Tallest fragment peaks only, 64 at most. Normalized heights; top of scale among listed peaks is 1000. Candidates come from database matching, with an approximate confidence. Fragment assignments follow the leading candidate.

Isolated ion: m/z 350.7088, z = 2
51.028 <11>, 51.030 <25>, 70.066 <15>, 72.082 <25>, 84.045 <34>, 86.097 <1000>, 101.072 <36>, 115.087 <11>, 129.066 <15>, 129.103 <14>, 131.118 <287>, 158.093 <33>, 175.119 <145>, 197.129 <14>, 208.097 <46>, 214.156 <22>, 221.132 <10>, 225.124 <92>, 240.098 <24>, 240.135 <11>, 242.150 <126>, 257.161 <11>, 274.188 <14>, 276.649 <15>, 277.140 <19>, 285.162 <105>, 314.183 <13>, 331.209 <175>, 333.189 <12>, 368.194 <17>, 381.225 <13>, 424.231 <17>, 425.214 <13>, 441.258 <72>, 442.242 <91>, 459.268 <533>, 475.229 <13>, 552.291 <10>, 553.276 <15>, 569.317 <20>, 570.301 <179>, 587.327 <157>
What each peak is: no assignments
Interpretation: unassigned
Observed mass: 699.403 Da

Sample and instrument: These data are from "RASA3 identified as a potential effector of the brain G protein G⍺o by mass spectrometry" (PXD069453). The sample is from Mus musculus. The study asks whether activated Gαo directly binds effector proteins in the brain. Gαo complexes were immunopurified from mouse brain lysates pretreated with GDP or GTPγS, with control IgG immunoprecipitations as negative controls, in triplicate, and analysed by LC-MS/MS to find proteins enriched with active Gαo. Sample details: material: whole brain lysate immunoprecipitate; treatment: control IgG IP; extract: gel plug in-gel tryptic digest. The peptides come from proteins digested with trypsin. Spectra were acquired by HCD fragmentation; the instrument was Q Exactive Plus.